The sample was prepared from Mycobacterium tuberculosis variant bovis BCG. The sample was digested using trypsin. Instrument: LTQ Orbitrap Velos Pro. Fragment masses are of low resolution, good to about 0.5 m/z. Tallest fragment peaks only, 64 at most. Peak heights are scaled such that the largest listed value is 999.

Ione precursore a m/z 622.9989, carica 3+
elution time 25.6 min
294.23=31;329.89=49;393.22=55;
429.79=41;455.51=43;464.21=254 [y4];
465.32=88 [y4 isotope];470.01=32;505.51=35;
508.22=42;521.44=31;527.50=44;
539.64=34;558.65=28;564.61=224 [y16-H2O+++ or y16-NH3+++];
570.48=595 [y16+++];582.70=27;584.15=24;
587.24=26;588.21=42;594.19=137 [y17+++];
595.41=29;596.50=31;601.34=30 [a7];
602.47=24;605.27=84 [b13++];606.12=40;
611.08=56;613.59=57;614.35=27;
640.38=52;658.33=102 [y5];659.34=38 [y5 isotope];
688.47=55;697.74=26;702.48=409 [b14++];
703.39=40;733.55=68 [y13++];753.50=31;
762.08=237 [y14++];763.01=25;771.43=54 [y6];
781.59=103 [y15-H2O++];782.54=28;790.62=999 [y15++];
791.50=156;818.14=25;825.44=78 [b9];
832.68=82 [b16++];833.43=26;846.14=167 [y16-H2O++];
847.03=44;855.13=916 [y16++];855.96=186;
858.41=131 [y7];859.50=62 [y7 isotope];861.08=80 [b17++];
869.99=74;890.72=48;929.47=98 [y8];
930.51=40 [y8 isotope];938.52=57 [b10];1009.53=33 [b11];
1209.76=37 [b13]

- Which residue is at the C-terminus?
  Lysine [K].

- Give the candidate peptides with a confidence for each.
  #1 SAEGGARPVIASIH[+57.0215]PYGK, 90%

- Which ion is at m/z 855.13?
  m/z 855.13 represents y16++, namely the last 16 residues (EGGARPVIASIHPYGK), charge 2+.